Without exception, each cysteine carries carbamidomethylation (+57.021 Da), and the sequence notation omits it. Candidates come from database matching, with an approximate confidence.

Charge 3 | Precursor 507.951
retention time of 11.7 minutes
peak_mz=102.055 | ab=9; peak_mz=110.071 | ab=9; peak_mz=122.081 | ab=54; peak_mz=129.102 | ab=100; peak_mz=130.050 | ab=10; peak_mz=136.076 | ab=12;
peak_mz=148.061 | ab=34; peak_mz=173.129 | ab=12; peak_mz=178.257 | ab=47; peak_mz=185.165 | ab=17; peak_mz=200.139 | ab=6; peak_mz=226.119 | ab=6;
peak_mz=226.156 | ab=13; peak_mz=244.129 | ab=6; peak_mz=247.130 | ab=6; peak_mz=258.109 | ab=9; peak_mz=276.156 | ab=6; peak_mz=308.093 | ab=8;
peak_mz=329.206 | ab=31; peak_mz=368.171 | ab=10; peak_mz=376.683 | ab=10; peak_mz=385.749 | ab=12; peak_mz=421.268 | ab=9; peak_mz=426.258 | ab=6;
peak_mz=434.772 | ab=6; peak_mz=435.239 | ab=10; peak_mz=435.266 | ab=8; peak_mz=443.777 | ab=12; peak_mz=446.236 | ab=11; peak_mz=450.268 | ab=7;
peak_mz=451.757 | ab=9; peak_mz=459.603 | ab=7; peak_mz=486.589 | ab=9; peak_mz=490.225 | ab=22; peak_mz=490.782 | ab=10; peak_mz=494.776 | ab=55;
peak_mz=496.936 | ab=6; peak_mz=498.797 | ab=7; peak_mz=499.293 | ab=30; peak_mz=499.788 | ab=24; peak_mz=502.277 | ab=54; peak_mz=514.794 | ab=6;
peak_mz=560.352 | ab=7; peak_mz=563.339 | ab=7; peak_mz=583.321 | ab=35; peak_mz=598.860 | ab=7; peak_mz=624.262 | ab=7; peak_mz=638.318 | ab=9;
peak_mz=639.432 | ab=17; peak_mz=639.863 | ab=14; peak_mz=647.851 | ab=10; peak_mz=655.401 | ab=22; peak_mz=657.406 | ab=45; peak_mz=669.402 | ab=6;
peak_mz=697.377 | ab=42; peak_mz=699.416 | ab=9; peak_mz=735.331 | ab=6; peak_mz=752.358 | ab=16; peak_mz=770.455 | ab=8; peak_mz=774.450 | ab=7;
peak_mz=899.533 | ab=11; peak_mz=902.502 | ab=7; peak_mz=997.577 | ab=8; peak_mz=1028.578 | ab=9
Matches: {"KDIHEELPKRKE": 0.99}
Mods: none | Formula: C66H112N20O21 | Monoisotopic mass: 1520.8311 Da | Backbone bonds with an ion: 10 of 11 | Precursor neutral mass: 1520.831 Da
Fragment assignments:
502.277 → precursor-NH3³⁺
657.406 → y5
697.377 → y11²⁺
583.321 → y9²⁺
148.061 → y1
329.206 → y5²⁺
752.358 → b6
639.863 → y10²⁺
385.749 → y6²⁺
899.533 → y7
376.683 → b6²⁺
130.050 → y1-H2O
368.171 → b6-NH3²⁺
110.071 → immonium H
102.055 → immonium E
1028.578 → y8
450.268 → y7²⁺
560.352 → y4
244.129 → b2
514.794 → y8²⁺
735.331 → b6-NH3
226.119 → b2-H2O
276.156 → y2

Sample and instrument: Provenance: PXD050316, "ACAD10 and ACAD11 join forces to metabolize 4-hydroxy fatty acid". Species sampled: Homo sapiens. Experimental condition: material: cell lysate affinity pull-down; extract: anti-HA pull-down. The digesting enzyme was Glu-C. Recorded with HCD fragmentation (instrument: Orbitrap Fusion Lumos).